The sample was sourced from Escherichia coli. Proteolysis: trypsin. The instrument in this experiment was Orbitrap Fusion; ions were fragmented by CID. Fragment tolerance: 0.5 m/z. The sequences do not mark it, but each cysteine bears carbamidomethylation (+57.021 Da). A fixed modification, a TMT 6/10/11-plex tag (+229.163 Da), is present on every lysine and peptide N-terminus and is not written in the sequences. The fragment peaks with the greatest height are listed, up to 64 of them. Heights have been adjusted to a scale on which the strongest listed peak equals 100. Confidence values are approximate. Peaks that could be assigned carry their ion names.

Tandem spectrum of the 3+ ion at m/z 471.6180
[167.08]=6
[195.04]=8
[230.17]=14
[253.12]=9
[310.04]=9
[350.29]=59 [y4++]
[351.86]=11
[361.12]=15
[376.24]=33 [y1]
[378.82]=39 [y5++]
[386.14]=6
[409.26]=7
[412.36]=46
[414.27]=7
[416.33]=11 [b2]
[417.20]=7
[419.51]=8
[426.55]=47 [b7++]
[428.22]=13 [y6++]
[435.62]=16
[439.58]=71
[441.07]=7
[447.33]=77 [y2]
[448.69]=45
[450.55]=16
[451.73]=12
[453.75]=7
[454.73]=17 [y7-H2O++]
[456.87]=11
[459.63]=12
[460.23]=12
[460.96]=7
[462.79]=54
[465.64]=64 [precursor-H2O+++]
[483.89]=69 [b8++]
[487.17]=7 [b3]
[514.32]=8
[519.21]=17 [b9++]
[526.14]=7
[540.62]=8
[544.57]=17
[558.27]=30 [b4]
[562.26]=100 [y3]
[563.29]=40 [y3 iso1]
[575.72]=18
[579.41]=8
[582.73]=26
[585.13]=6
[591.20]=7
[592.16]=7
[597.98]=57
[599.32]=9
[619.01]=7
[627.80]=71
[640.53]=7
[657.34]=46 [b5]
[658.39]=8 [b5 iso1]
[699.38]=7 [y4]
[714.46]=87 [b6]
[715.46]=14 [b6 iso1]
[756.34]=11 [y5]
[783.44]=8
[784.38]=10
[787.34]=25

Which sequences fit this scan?
1. SVAAVGHDAK [0.99]